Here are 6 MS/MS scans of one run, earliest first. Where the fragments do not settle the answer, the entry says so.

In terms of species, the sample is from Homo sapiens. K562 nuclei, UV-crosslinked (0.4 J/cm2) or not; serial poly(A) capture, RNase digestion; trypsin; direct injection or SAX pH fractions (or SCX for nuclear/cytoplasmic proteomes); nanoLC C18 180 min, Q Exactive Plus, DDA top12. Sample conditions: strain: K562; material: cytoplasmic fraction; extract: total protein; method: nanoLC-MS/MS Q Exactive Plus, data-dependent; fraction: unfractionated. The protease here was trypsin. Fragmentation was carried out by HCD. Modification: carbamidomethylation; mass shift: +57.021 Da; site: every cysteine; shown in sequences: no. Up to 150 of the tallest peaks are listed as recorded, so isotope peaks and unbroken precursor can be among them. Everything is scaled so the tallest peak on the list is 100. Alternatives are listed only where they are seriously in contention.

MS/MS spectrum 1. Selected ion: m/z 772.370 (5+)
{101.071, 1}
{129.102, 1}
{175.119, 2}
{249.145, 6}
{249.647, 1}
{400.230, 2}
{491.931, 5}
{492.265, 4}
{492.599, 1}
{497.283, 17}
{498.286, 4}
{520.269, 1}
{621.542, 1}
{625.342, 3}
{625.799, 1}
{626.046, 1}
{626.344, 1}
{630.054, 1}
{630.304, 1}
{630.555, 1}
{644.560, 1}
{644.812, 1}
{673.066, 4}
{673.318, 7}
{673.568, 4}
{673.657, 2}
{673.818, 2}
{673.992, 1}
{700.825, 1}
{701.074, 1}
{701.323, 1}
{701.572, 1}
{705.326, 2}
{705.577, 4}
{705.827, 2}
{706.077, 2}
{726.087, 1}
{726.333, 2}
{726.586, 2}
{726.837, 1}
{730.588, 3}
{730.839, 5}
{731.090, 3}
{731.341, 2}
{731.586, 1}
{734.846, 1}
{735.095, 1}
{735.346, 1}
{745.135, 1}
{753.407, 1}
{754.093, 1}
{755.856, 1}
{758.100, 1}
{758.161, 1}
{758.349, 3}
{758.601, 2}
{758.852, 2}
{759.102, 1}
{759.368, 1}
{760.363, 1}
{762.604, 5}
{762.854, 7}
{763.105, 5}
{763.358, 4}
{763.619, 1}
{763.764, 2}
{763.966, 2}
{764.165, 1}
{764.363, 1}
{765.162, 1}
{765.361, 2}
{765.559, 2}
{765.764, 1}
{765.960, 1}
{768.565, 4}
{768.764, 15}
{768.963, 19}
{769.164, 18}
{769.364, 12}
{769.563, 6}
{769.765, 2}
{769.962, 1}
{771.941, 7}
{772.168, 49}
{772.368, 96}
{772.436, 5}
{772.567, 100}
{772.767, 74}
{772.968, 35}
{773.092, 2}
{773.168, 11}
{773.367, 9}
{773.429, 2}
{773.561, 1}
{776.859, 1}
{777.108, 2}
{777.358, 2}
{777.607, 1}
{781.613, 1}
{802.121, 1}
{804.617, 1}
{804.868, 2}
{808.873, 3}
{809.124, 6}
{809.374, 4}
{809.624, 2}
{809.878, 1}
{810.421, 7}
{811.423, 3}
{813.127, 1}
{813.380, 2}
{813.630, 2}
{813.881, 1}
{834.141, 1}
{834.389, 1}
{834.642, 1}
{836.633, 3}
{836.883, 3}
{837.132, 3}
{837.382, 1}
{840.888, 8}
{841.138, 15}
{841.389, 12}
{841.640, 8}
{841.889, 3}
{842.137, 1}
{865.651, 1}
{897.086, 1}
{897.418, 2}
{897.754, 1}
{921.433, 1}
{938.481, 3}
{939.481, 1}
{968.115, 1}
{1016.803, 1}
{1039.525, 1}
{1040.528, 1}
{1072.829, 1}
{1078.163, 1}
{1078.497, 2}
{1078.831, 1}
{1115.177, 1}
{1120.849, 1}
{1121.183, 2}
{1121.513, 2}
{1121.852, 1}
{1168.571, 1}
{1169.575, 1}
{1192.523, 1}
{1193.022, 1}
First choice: RGPPRQRQPREDGNEEDKENQGDETQGQQPPQR at M+1
Conf.: 85%
Modified residues: none | Theoretical neutral mass: 3855.7981 Da | Cleavages seen: 12 of 32
Peak annotations: y_1 = 175.119 | y_3 = 400.230 | y_4 = 497.283 | y_4²⁺ = 249.145 | y_5 = 625.342 | y_6 = 753.407 | y_7 = 810.421 | y_8 = 938.481 | y_9 = 1039.525 | y_9²⁺ = 520.269 | y_10 = 1168.571 | y_13²⁺ = 734.846 | y_21²⁺ = 1192.523 | b_12³⁺ = 491.931 | b_17³⁺ = 673.318 | b_23³⁺ = 897.086 | b_28³⁺ = 1078.163 | b_29³⁺ = 1120.849 | y_13-NH3²⁺ = 726.333 | precursor-H2O⁵⁺ = 768.565 | precursor-NH3⁵⁺ = 768.764 | precursor⁵⁺ = 772.168 | immonium Q = 101.071 | y_4²⁺+i = 249.647 | b_12³⁺+i = 492.265 | b_12³⁺+2i = 492.599 | y_4+i = 498.286 | y_5+i = 626.344 | b_17³⁺+i = 673.657 | b_17³⁺+2i = 673.992 | y_13-NH3²⁺+i = 726.837 | y_13²⁺+i = 735.346 | precursor-NH3⁵⁺+i = 768.963 | precursor-NH3⁵⁺+2i = 769.164 | precursor-NH3⁵⁺+3i = 769.364 | precursor⁵⁺+i = 772.368 | precursor⁵⁺+2i = 772.567 | precursor⁵⁺+3i = 772.767 | y_7+i = 811.423 | b_23³⁺+i = 897.418 | b_23³⁺+2i = 897.754 | y_8+i = 939.481 | y_9+i = 1040.528 | b_28³⁺+i = 1078.497 | b_28³⁺+2i = 1078.831 | b_29³⁺+i = 1121.183 | b_29³⁺+2i = 1121.513 | b_29³⁺+3i = 1121.852 | y_10+i = 1169.575 | y_21²⁺+i = 1193.022

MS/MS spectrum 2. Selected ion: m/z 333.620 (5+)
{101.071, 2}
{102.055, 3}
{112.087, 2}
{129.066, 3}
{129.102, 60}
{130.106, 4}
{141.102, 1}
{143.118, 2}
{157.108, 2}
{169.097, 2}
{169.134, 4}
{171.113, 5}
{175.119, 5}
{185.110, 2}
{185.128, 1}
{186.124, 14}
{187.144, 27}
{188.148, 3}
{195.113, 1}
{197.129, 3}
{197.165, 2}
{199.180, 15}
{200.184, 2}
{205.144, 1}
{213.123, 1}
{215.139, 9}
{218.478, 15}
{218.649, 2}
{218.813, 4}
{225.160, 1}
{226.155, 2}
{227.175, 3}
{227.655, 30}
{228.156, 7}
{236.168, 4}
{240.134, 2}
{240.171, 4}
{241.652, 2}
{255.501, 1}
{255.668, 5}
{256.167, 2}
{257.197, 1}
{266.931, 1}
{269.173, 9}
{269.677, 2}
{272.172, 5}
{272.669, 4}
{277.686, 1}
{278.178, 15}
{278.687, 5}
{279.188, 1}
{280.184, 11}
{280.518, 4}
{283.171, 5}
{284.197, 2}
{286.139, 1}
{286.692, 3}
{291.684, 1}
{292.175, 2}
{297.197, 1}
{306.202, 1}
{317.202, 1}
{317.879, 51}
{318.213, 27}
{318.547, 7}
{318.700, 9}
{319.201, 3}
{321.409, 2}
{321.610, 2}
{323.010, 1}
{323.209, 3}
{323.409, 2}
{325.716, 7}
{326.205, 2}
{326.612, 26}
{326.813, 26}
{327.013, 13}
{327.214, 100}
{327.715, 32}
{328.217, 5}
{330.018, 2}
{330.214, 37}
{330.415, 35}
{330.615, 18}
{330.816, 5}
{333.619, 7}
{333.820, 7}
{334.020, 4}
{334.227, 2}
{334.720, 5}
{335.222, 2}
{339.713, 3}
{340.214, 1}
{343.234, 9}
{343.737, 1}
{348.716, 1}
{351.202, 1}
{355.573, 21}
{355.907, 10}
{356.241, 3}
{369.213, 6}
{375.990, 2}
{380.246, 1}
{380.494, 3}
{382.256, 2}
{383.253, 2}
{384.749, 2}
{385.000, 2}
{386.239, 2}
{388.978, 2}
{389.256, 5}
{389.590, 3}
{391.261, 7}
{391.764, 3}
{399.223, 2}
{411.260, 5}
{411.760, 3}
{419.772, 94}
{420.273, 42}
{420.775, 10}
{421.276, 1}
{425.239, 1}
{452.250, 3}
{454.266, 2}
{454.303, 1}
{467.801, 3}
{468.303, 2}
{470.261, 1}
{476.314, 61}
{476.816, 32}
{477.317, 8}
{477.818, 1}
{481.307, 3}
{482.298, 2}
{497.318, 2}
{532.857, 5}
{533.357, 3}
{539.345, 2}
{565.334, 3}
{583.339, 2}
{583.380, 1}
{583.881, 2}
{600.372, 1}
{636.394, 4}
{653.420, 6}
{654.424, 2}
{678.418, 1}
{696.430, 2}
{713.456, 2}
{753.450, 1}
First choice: KKELTLLGKPKRPR
Conf.: 99%
Modified residues: none | Theoretical neutral mass: 1663.0621 Da | Cleavages seen: 11 of 13
Peak annotations: y_1 = 175.119 | y_2 = 272.172 | y_4²⁺ = 278.687 | y_5 = 653.420 | y_5²⁺ = 327.214 | y_5³⁺ = 218.478 | y_6²⁺ = 391.261 | y_7²⁺ = 419.772 | y_7³⁺ = 280.184 | y_8²⁺ = 476.314 | y_8³⁺ = 317.879 | y_9²⁺ = 532.857 | y_9³⁺ = 355.573 | y_10²⁺ = 583.380 | y_10³⁺ = 389.256 | b_2 = 257.197 | b_2²⁺ = 129.102 | b_3 = 386.239 | b_5 = 600.372 | b_6 = 713.456 | y_1-H2O = 157.108 | y_4-NH3 = 539.345 | y_5-NH3 = 636.394 | y_5-NH3²⁺ = 318.700 | y_7-NH3²⁺ = 411.260 | y_8-NH3²⁺ = 467.801 | b_2-NH3 = 240.171 | b_3-NH3 = 369.213 | b_3-NH3²⁺ = 185.110 | b_4-NH3 = 482.298 | b_4-NH3²⁺ = 241.652 | b_5-NH3 = 583.339 | b_5-H2O²⁺ = 291.684 | b_5-NH3²⁺ = 292.175 | b_6-NH3 = 696.430 | b_6-NH3²⁺ = 348.716 | precursor-H2O⁵⁺ = 330.018 | precursor-NH3⁵⁺ = 330.214 | precursor⁵⁺ = 333.619 | int LG-CO = 143.118 | int LG = 171.113 | int GK = 186.124 | int LT-CO = 187.144 | int LT-H2O = 197.129 | int LL-CO = 199.180 | int LT = 215.139 | int KP = 226.155 | int LL = 227.175 | int LLG = 284.197 | int PKR = 382.256 | immonium E = 102.055 | immonium R-NH3 = 112.087 | int LT-CO+i = 188.148 | int LL-CO+i = 200.184 | y_5³⁺+i = 218.813 | y_4²⁺+i = 279.188 | y_7³⁺+i = 280.518 | y_8³⁺+i = 318.213 | y_8³⁺+2i = 318.547 | y_5-NH3²⁺+i = 319.201 | y_5²⁺+i = 327.715 | y_5²⁺+2i = 328.217 | precursor-NH3⁵⁺+i = 330.415 | precursor-NH3⁵⁺+2i = 330.615 | precursor-NH3⁵⁺+3i = 330.816 | precursor⁵⁺+i = 333.820 | precursor⁵⁺+2i = 334.020 | y_9³⁺+i = 355.907 | y_9³⁺+2i = 356.241 | y_10³⁺+i = 389.590 | y_6²⁺+i = 391.764 | y_7-NH3²⁺+i = 411.760 | y_7²⁺+i = 420.273 | y_7²⁺+2i = 420.775 | y_7²⁺+3i = 421.276 | y_8-NH3²⁺+i = 468.303 | y_8²⁺+i = 476.816 | y_8²⁺+2i = 477.317 | y_8²⁺+3i = 477.818 | y_9²⁺+i = 533.357 | y_10²⁺+i = 583.881 | y_5+i = 654.424

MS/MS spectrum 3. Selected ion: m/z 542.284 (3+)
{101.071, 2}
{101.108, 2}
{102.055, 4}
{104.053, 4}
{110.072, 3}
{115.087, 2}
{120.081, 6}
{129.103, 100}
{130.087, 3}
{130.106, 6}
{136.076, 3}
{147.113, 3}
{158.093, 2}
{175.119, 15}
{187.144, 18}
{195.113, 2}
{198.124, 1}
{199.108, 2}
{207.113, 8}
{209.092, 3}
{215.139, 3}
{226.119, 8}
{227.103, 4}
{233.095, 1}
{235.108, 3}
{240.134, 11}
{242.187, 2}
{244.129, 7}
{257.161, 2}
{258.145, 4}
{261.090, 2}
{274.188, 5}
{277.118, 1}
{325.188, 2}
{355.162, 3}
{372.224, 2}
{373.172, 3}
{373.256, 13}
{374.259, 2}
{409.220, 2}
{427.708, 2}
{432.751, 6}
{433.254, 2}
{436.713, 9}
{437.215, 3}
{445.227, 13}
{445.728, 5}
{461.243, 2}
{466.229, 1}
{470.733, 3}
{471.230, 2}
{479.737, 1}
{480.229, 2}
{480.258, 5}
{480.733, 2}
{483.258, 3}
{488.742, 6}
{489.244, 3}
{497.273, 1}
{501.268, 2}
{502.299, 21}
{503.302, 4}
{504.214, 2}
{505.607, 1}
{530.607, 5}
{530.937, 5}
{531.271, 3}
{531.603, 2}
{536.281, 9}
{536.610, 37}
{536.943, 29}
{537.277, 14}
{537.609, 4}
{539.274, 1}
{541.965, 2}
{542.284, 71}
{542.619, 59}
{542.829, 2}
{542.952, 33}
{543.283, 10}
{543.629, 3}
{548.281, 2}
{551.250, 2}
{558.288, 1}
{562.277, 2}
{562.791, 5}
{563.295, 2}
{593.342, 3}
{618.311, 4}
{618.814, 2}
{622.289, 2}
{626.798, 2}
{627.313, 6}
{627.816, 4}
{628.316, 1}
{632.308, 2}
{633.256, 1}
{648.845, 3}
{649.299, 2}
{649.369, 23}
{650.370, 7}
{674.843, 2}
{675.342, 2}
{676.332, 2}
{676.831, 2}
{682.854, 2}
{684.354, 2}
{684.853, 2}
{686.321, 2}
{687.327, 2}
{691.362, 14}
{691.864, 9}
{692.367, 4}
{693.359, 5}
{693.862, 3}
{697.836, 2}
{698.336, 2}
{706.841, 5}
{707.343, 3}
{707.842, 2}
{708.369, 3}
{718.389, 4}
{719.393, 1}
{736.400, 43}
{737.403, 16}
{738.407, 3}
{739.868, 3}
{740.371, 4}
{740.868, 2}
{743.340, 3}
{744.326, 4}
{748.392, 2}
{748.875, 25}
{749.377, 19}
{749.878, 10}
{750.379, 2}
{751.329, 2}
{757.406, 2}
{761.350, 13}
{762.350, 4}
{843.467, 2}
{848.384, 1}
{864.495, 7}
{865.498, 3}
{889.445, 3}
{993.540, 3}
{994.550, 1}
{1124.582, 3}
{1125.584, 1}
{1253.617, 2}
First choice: KDKEMEKSFEVVR
Conf.: 99%
Modified residues: none | Theoretical neutral mass: 1623.8290 Da | Cleavages seen: 12 of 12
Peak annotations: y_1 = 175.119 | y_2 = 274.188 | y_3 = 373.256 | y_4 = 502.299 | y_5 = 649.369 | y_5²⁺ = 325.188 | y_6 = 736.400 | y_7 = 864.495 | y_7²⁺ = 432.751 | y_8 = 993.540 | y_8²⁺ = 497.273 | y_9 = 1124.582 | y_9²⁺ = 562.791 | y_10 = 1253.617 | y_10²⁺ = 627.313 | y_11²⁺ = 691.362 | y_11³⁺ = 461.243 | y_12²⁺ = 748.875 | b_2 = 244.129 | b_3 = 372.224 | b_4 = 501.268 | b_5 = 632.308 | b_6 = 761.350 | b_7 = 889.445 | b_7²⁺ = 445.227 | b_8²⁺ = 488.742 | b_9²⁺ = 562.277 | b_10²⁺ = 626.798 | b_11²⁺ = 676.332 | y_1-NH3 = 158.093 | y_2-NH3 = 257.161 | y_6-H2O = 718.389 | y_10-H2O²⁺ = 618.311 | y_11-NH3²⁺ = 682.854 | y_12-H2O²⁺ = 739.868 | b_2-H2O = 226.119 | b_2-NH3 = 227.103 | b_4-H2O = 483.258 | b_6-H2O = 743.340 | b_6-NH3 = 744.326 | b_7-NH3²⁺ = 436.713 | b_8-H2O²⁺ = 479.737 | b_8-NH3²⁺ = 480.229 | a_1 = 101.108 | precursor-H2O³⁺ = 536.281 | precursor-NH3³⁺ = 536.610 | precursor³⁺ = 542.284 | int SF-CO = 207.113 | int EM-CO = 233.095 | int SF = 235.108 | int KE-H2O = 240.134 | int KE = 258.145 | int EM = 261.090 | int FE = 277.118 | int DKE-H2O = 355.162 | int DKE = 373.172 | int DKEM = 504.214 | immonium E = 102.055 | immonium M = 104.053 | immonium F = 120.081 | y_3+i = 374.259 | y_7²⁺+i = 433.254 | b_7-NH3²⁺+i = 437.215 | b_7²⁺+i = 445.728 | b_8-NH3²⁺+i = 480.733 | b_8²⁺+i = 489.244 | y_4+i = 503.302 | precursor-NH3³⁺+i = 536.943 | precursor-NH3³⁺+2i = 537.277 | precursor-NH3³⁺+3i = 537.609 | precursor³⁺+i = 542.619 | precursor³⁺+2i = 542.952 | precursor³⁺+3i = 543.283 | y_9²⁺+i = 563.295 | y_10-H2O²⁺+i = 618.814 | y_10²⁺+i = 627.816 | y_10²⁺+2i = 628.316 | y_5+i = 650.370 | b_11²⁺+i = 676.831 | y_11²⁺+i = 691.864 | y_11²⁺+2i = 692.367 | y_6-H2O+i = 719.393 | y_6+i = 737.403 | y_6+2i = 738.407 | y_12-H2O²⁺+i = 740.371 | y_12-H2O²⁺+2i = 740.868 | y_12²⁺+i = 749.377 | y_12²⁺+2i = 749.878 | y_12²⁺+3i = 750.379 | b_6+i = 762.350 | y_7+i = 865.498 | y_8+i = 994.550 | y_9+i = 1125.584

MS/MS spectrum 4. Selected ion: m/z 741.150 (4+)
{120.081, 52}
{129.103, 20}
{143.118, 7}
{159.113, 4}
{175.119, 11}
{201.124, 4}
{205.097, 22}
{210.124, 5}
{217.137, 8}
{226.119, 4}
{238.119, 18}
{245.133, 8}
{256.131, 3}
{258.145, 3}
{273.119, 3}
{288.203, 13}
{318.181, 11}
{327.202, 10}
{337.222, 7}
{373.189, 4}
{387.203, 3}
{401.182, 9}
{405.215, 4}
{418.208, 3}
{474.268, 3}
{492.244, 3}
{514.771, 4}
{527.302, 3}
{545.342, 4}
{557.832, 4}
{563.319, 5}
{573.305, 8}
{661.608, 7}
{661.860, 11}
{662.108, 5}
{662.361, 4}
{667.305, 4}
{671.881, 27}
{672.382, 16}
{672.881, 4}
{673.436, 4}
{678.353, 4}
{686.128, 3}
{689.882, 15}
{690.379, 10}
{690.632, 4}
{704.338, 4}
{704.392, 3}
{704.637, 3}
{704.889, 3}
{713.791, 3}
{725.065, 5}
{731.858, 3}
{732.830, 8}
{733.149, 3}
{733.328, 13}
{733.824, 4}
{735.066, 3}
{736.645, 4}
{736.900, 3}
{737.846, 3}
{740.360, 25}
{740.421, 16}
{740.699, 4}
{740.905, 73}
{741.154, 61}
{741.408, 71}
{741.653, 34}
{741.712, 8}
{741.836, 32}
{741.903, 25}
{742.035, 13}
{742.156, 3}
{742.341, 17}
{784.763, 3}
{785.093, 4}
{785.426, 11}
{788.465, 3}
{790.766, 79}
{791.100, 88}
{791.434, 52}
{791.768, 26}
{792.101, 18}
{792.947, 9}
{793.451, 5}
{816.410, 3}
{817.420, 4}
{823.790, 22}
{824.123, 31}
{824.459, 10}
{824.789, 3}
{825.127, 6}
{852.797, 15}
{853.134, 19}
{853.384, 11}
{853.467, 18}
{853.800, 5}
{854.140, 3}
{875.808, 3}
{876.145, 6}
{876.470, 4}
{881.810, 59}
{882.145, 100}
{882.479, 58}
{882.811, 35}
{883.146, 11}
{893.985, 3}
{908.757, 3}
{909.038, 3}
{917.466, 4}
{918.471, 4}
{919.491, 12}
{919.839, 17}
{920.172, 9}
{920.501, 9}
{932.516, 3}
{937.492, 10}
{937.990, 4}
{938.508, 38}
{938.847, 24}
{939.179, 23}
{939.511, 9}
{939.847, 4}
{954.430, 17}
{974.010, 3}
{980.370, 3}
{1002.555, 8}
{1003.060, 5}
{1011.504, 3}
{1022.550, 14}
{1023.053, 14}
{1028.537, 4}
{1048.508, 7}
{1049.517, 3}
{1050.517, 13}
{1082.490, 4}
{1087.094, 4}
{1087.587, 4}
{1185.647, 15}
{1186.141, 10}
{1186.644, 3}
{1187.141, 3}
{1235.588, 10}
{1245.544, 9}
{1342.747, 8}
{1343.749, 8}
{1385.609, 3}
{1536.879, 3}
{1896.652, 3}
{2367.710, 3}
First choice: FGISSVPTKGLSSDNKPMVNLDKLKER at M+1
Conf.: 90%
Modified residues: none | Theoretical neutral mass: 2959.5801 Da | Cleavages seen: 16 of 26
Peak annotations: y_1 = 175.119 | y_4 = 545.342 | y_5 = 673.436 | y_5²⁺ = 337.222 | y_6 = 788.465 | y_9²⁺ = 557.832 | y_11 = 1342.747 | y_11²⁺ = 671.881 | y_13²⁺ = 792.947 | y_15²⁺ = 893.985 | y_16²⁺ = 937.492 | y_18²⁺ = 1022.550 | y_21²⁺ = 1185.647 | y_21³⁺ = 790.766 | y_22³⁺ = 823.790 | y_23³⁺ = 852.797 | y_24³⁺ = 881.810 | y_24⁴⁺ = 661.608 | y_25⁴⁺ = 689.882 | y_26³⁺ = 938.508 | b_2 = 205.097 | b_3 = 318.181 | b_4 = 405.215 | b_5 = 492.244 | b_4-H2O = 387.203 | b_6-H2O = 573.305 | precursor-NH3⁴⁺ = 736.645 | precursor⁴⁺ = 740.905 | int IS = 201.124 | int KE = 258.145 | int PTK = 327.202 | immonium F = 120.081 | y_24⁴⁺+i = 661.860 | y_24⁴⁺+2i = 662.108 | y_24⁴⁺+3i = 662.361 | y_11²⁺+i = 672.382 | y_11²⁺+2i = 672.881 | precursor-NH3⁴⁺+i = 736.900 | precursor⁴⁺+i = 741.154 | precursor⁴⁺+2i = 741.408 | precursor⁴⁺+3i = 741.653 | y_21³⁺+i = 791.100 | y_21³⁺+2i = 791.434 | y_21³⁺+3i = 791.768 | y_13²⁺+i = 793.451 | y_22³⁺+i = 824.123 | y_22³⁺+2i = 824.459 | y_22³⁺+3i = 824.789 | y_23³⁺+i = 853.134 | y_23³⁺+2i = 853.467 | y_23³⁺+3i = 853.800 | y_24³⁺+i = 882.145 | y_24³⁺+2i = 882.479 | y_24³⁺+3i = 882.811 | y_16²⁺+i = 937.990 | y_26³⁺+i = 938.847 | y_26³⁺+2i = 939.179 | y_26³⁺+3i = 939.511 | y_18²⁺+i = 1023.053 | y_21²⁺+i = 1186.141 | y_21²⁺+2i = 1186.644 | y_21²⁺+3i = 1187.141 | y_11+i = 1343.749

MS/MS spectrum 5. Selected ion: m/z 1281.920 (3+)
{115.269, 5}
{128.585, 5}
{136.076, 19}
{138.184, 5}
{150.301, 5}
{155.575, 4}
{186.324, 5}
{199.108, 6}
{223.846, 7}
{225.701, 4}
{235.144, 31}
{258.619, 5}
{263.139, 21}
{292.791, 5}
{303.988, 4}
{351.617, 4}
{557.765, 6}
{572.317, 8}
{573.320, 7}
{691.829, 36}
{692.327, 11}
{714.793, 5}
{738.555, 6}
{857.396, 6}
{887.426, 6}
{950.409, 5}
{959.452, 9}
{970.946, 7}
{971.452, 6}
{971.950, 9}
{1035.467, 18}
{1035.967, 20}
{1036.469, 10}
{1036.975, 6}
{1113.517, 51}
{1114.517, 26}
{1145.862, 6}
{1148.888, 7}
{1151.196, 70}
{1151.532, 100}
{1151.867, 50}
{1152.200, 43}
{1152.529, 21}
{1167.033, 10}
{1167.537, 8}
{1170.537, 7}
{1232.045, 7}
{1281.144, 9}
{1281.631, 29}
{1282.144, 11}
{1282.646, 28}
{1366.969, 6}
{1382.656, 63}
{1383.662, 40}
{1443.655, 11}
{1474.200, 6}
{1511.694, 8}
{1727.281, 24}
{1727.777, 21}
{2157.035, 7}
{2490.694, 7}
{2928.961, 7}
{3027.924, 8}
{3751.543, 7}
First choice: YVEPPEMIGPMRPEQ(deam)FSDEVEPATPEEGEPATQR
Conf.: 50%
Lower-ranked matches: YVEPPEMIGPMRPEQFSDEVEPATPEEGEPATQR at M+1 [10%]
Either deamidation, or the instrument picked a heavier isotope.
Peak annotations under the best match: y_5 = 572.317 | y_8 = 887.426 | y_13 = 1382.656 | y_13²⁺ = 691.829 | y_14 = 1511.694 | y_31³⁺ = 1151.532 | b_2 = 263.139 | b_8 = 959.452 | b_10 = 1113.517 | b_20²⁺ = 1167.033 | a_2 = 235.144 | int TP = 199.108 | immonium Y = 136.076 | y_13²⁺+i = 692.327 | b_10+i = 1114.517 | y_31³⁺+i = 1151.867 | y_31³⁺+2i = 1152.200 | y_31³⁺+3i = 1152.529 | b_20²⁺+i = 1167.537 | y_13+i = 1383.662

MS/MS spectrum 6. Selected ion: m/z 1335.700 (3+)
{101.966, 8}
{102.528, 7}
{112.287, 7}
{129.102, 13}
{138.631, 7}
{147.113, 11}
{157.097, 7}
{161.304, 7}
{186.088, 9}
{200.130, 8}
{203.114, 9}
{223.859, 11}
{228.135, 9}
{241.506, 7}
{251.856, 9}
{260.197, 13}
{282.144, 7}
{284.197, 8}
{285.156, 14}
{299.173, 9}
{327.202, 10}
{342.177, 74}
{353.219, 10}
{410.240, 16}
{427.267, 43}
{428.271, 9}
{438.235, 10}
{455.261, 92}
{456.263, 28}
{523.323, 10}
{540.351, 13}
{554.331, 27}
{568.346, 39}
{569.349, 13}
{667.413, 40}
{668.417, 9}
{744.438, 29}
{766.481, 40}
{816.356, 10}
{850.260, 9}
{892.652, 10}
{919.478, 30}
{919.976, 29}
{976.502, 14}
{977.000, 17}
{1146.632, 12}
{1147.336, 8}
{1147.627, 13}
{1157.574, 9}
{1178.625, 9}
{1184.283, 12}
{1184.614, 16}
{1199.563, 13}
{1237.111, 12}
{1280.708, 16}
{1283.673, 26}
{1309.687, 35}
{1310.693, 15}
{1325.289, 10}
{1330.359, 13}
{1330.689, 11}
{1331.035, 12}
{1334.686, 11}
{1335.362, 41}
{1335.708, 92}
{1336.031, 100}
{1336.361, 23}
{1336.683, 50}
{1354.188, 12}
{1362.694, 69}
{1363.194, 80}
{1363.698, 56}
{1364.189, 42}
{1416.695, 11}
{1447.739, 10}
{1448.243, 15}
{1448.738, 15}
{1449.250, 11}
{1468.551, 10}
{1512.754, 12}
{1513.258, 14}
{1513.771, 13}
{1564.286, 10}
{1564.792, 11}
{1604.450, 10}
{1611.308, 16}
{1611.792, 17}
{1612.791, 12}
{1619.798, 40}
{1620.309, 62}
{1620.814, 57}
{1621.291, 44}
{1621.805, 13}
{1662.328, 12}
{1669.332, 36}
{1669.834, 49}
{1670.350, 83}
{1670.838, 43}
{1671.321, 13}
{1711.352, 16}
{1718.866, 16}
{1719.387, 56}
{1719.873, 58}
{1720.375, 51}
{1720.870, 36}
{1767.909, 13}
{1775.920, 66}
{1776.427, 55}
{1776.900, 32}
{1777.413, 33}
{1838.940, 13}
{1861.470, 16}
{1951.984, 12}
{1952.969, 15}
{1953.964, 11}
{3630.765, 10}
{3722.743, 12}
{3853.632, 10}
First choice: GVQGIIVVNTEGIPIKSTMDNPTTTQYASLMHSFILK at M+1
Conf.: 90%
Modified residues: none | Theoretical neutral mass: 4003.0799 Da | Cleavages seen: 16 of 36
Peak annotations: y_1 = 147.113 | y_2 = 260.197 | y_6 = 744.438 | y_10 = 1146.632 | y_11 = 1309.687 | y_16²⁺ = 919.478 | y_17 = 1951.984 | y_17²⁺ = 976.502 | y_24²⁺ = 1362.694 | y_26²⁺ = 1447.739 | y_29²⁺ = 1619.798 | y_30²⁺ = 1669.332 | y_31²⁺ = 1718.866 | b_2 = 157.097 | b_3 = 285.156 | b_4 = 342.177 | b_5 = 455.261 | b_6 = 568.346 | b_7 = 667.413 | b_8 = 766.481 | b_13 = 1280.708 | y_24-NH3²⁺ = 1354.188 | y_29-NH3²⁺ = 1611.308 | b_5-NH3 = 438.235 | a_2 = 129.102 | a_5 = 427.267 | a_6 = 540.351 | precursor³⁺ = 1335.362 | int QG = 186.088 | int VQ = 228.135 | int GII = 284.197 | int QGI = 299.173 | a_5+i = 428.271 | b_5+i = 456.263 | b_6+i = 569.349 | b_7+i = 668.417 | y_16²⁺+i = 919.976 | y_17²⁺+i = 977.000 | y_10+i = 1147.627 | y_11+i = 1310.693 | y_24²⁺+i = 1363.194 | y_24²⁺+2i = 1363.698 | y_24²⁺+3i = 1364.189 | y_26²⁺+i = 1448.243 | y_26²⁺+2i = 1448.738 | y_26²⁺+3i = 1449.250 | y_29²⁺+i = 1620.309 | y_29²⁺+2i = 1620.814 | y_30²⁺+i = 1669.834 | y_30²⁺+2i = 1670.350 | y_30²⁺+3i = 1670.838